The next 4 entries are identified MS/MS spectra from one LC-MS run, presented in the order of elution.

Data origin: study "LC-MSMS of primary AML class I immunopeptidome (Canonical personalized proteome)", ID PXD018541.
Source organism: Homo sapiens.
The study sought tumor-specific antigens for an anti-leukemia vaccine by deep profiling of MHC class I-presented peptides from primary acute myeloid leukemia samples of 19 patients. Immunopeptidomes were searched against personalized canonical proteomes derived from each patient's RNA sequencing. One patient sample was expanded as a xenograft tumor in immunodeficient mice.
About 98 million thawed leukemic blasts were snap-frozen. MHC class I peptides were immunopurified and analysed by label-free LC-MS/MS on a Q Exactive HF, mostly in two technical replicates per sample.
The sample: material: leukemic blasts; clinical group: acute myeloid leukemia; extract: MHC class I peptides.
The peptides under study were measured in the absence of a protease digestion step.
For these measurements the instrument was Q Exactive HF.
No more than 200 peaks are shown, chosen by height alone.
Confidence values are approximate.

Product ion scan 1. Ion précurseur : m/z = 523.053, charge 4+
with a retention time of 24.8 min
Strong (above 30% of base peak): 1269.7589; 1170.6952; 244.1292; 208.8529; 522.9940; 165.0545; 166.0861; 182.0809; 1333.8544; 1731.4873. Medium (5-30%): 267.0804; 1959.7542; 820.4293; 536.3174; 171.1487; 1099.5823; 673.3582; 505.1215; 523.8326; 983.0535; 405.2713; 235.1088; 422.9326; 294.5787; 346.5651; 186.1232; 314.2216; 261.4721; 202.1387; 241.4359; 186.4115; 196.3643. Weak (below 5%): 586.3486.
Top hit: KGKGASGSFVVVQKSRKTPQ (90%)
Mods: none | Molecular formula: C91H157N29O27 | Calculated monoisotopic mass: 2088.1804 Da
Assigned peaks:
186.12 b2
244.13 y2
314.22 b3
536.32 y9^2
673.36 b8
820.43 b9
1170.70 y10
1269.76 y11

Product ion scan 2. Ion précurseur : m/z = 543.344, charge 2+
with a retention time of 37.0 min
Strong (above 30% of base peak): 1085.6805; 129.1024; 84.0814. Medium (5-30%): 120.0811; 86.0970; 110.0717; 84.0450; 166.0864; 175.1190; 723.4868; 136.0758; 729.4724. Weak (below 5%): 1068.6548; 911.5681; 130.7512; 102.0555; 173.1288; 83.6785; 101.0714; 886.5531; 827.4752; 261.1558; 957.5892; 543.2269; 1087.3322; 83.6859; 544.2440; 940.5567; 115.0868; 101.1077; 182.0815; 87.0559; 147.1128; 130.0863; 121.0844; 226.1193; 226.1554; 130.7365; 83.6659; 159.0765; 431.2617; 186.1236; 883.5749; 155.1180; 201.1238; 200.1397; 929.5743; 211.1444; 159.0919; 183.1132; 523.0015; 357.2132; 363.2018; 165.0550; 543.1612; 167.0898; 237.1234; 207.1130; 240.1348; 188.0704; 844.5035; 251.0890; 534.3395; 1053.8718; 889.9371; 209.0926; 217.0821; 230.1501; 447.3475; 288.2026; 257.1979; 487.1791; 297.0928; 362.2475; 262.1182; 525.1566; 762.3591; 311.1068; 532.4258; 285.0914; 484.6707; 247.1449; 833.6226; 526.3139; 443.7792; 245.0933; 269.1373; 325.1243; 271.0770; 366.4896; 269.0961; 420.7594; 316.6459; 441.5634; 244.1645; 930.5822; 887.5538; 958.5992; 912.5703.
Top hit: KLDSVRVLR (90%)
Mods: none | Molecular formula: C47H88N16O13 | Calculated monoisotopic mass: 1084.6717 Da
Assigned peaks:
84.08 imm. K-NH3
86.10 imm. L/I
101.11 a1
175.12 y1
288.20 y2
357.21 b3
534.34 p-H2O^2
729.47 y6
827.48 y7-NH3
844.50 y7
883.57 a8
911.57 b8
912.57 b8+i
940.56 y8-NH3
957.59 y8
958.60 y8+i
1085.68 p

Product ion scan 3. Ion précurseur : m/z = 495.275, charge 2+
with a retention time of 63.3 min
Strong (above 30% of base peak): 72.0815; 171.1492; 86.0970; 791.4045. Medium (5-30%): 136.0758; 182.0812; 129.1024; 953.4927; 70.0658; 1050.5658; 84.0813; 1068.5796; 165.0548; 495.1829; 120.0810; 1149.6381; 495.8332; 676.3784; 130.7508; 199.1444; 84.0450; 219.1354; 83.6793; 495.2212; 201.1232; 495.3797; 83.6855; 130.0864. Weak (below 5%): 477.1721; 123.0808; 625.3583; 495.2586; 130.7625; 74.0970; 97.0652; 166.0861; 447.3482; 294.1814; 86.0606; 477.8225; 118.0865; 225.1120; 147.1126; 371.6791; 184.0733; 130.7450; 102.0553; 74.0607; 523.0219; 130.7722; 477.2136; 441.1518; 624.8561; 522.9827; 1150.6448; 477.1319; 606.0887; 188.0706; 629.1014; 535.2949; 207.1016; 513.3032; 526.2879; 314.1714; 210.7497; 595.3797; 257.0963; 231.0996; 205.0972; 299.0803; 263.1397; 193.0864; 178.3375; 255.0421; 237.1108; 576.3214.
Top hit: VVDGVRTPF (85%)
Mods: none | Molecular formula: C45H72N12O13 | Calculated monoisotopic mass: 988.5342 Da
Assigned peaks:
70.07 imm. P
72.08 imm. V
74.06 imm. T
120.08 imm. F
166.09 y1
171.15 a2
199.14 b2
263.14 y2
314.17 b3
676.38 y6
791.40 y7

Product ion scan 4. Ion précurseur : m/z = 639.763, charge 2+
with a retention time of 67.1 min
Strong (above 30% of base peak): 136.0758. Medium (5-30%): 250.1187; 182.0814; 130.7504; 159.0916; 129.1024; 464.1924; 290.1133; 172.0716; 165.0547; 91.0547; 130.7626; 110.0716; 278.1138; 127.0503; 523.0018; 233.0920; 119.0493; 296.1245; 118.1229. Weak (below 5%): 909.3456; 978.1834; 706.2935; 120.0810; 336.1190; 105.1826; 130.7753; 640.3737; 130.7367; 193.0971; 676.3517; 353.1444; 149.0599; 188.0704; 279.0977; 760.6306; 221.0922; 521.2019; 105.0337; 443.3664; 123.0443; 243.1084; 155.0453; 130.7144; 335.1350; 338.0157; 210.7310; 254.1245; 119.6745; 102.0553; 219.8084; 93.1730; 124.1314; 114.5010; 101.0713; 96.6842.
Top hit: NYWNQGYGNY (99%)
Mods: none | Molecular formula: C59H71N15O18 | Calculated monoisotopic mass: 1277.5102 Da
Assigned peaks:
101.07 imm. Q
136.08 imm. Y
159.09 imm. W
172.07 internal GN
182.08 y1
193.10 internal GY-CO
221.09 internal GY
243.11 internal NQ
250.12 a2
278.11 b2
279.10 y2-NH3
296.12 y2
335.14 y3-H2O
336.12 y3-NH3
353.14 y3
464.19 b3
706.29 b5
909.35 b7-NH3